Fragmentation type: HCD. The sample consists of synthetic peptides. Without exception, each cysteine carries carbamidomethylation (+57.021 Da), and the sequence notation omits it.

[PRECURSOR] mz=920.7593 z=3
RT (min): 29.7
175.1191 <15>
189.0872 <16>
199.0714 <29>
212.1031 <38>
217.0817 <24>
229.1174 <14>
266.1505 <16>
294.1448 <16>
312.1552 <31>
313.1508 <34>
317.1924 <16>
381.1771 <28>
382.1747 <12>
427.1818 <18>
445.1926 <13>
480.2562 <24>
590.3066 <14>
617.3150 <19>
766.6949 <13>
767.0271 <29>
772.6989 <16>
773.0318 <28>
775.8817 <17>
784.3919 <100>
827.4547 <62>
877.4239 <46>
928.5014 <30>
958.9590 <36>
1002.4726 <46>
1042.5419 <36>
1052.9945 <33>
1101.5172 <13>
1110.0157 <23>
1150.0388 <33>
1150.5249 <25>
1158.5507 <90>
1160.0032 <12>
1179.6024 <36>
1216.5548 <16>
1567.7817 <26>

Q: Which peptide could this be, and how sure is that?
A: ESLDPNTSYGEPYQHNTPLHYAAR (0.99)

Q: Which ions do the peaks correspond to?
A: 784.3919 -> y13^2+; 1158.5507 -> y20^2+; 827.4547 -> y7; 1002.4726 -> y17^2+; 877.4239 -> y15^2+; 212.1031 -> internal PN; 958.9590 -> y16^2+; 1042.5419 -> y9; 1179.6024 -> y10; 313.1508 -> internal PNT; 1052.9945 -> y18^2+; 1150.0388 -> y20-NH3^2+; 312.1552 -> b3-H2O; 928.5014 -> y8; 199.0714 -> b2-H2O; 1567.7817 -> y13; 217.0817 -> b2; 480.2562 -> y4; 1110.0157 -> y19^2+; 617.3150 -> y5; 427.1818 -> b4-H2O; 775.8817 -> y13-NH3^2+; 189.0872 -> a2; 317.1924 -> y3; 175.1191 -> y1; 229.1174 -> internal LD; 590.3066 -> y10^2+; 445.1926 -> b4

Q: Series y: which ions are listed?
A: y1, y3, y4, y5, y7, y8, y9, y10, y13, y15, y16, y17, y18, y19 and y20.

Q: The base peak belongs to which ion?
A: m/z 784.3919 is assigned as y13^2+, that is, the last 13 residues (PYQHNTPLHYAAR), charge 2+.

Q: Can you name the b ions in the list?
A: b2 and b4.